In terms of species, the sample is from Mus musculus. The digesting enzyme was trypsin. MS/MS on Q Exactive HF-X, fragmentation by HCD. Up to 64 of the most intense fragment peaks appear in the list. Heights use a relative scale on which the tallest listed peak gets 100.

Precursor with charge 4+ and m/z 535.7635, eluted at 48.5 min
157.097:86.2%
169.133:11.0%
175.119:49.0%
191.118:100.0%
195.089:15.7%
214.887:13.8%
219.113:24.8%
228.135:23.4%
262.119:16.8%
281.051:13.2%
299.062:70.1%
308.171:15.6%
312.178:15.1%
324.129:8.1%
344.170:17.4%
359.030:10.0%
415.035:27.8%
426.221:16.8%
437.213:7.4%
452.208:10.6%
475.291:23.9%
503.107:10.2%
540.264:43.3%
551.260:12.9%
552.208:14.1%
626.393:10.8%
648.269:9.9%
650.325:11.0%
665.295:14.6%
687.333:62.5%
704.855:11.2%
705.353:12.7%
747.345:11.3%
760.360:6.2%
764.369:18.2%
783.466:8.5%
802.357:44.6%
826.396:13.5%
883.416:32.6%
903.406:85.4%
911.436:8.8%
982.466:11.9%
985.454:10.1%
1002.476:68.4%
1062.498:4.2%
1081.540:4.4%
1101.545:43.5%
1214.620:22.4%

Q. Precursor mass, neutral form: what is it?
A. The calculation (m/z − 1.00728) × 4 returns 2139.025 Da.

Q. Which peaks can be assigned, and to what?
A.
  175.119 y1
  312.178 y2
  426.221 y3
  540.264 y4
  687.333 y5
  344.170 y5^2
  802.357 y6
  903.406 y7
  452.208 y7^2
  1002.476 y8
  1101.545 y9
  1214.620 y10
  704.855 y12^2
  826.396 y14^2
  883.416 y15^2
  157.097 b2
  228.135 b3
  262.119 y4-NH3^2
  985.454 y8-NH3
  191.118 internal-AF-CO
  195.089 internal-GH
  219.113 internal-AF
  308.171 internal-GHL
  324.129 internal-EGH
  437.213 internal-EGHL
  705.353 y12^2+i

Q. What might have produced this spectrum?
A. GVAFNNEGHLVVTDFNNHR [99%]

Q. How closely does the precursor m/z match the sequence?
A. With a calculated m/z of 535.7634, the error comes to +0.1 ppm.

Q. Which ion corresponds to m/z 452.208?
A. Peak m/z 452.208 -> y7^2: the last 7 residues (TDFNNHR), charge 2+.